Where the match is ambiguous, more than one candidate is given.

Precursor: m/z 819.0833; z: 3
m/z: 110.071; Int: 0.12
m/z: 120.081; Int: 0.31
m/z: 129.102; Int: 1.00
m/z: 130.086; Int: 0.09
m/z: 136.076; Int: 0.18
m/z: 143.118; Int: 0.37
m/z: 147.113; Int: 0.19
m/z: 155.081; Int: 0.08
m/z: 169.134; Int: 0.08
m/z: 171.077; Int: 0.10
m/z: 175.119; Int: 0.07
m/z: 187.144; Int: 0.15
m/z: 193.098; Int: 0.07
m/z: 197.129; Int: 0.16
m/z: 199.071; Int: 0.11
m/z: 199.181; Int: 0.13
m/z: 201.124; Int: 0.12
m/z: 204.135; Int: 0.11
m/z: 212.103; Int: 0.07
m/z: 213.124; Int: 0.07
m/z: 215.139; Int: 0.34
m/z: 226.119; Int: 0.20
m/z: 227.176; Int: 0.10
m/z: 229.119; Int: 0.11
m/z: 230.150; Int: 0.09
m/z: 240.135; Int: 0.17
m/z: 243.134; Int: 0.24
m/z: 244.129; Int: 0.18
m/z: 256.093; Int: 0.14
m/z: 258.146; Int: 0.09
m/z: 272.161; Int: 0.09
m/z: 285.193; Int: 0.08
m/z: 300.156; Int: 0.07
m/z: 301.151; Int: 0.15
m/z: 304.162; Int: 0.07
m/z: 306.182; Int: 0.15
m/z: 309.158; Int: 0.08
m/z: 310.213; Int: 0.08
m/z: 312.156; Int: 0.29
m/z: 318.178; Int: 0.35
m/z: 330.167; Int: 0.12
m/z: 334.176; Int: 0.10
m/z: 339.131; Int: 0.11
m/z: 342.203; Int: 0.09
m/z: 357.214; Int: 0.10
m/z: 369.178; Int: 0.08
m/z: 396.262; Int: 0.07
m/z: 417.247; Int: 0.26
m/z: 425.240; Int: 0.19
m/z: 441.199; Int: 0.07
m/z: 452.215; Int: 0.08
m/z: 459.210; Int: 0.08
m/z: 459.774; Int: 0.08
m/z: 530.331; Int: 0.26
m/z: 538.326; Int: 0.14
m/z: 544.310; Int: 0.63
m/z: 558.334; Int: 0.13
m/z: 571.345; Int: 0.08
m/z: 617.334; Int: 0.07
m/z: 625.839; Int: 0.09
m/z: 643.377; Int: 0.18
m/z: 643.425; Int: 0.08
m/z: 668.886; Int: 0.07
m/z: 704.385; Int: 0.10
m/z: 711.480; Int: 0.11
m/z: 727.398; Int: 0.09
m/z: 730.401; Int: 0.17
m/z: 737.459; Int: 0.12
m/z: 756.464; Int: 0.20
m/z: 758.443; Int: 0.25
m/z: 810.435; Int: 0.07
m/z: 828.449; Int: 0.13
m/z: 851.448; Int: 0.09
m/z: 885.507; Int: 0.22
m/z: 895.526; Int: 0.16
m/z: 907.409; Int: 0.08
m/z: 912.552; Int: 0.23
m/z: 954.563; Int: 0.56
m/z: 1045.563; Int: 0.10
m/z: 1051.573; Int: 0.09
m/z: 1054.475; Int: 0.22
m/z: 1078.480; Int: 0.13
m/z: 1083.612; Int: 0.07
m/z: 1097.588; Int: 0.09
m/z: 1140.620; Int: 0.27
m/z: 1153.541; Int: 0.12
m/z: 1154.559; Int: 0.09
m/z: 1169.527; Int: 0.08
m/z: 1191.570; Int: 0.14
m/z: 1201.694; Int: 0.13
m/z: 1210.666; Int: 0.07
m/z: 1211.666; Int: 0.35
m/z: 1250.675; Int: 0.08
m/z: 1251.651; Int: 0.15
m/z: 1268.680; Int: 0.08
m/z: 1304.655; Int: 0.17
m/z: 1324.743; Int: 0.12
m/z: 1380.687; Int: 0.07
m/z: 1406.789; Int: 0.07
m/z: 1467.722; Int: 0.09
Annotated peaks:
- 129.102: y1-H2O
- 954.563: y9
- 1211.666: y12
- 318.178: y3
- 312.156: internal-PVD
- 1140.620: y11
- 530.331: y5
- 417.247: y4
- 758.443: y7
- 425.240: internal-PVDI
- 147.113: y1
- 301.151: y3-NH3
- 538.326: internal-PVDIL
- 1324.743: y13
- 204.135: y2
- 357.214: internal-LDK
- 130.086: y1-NH3
- 342.203: internal-DIL
- 441.199: internal-EPVD
- 1083.612: y10
Call: EGT[Phospho]IIT[Phospho]LDKLAGEPVDILVNGK, high, 99%
PTMs: phosphorylation on T3 and phosphorylation on T6 | Chemical formula: C102H177N25O40P2 | Error: +9.0 ppm | Neutral mass: 2454.228 Da

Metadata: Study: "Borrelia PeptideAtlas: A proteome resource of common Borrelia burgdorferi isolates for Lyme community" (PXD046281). Sample organism: Borreliella burgdorferi. The sample: run type: fraction series; strain: B31-5A4; extract: total proteome, high pH reversed-phase fractionation; fraction: fraction 13.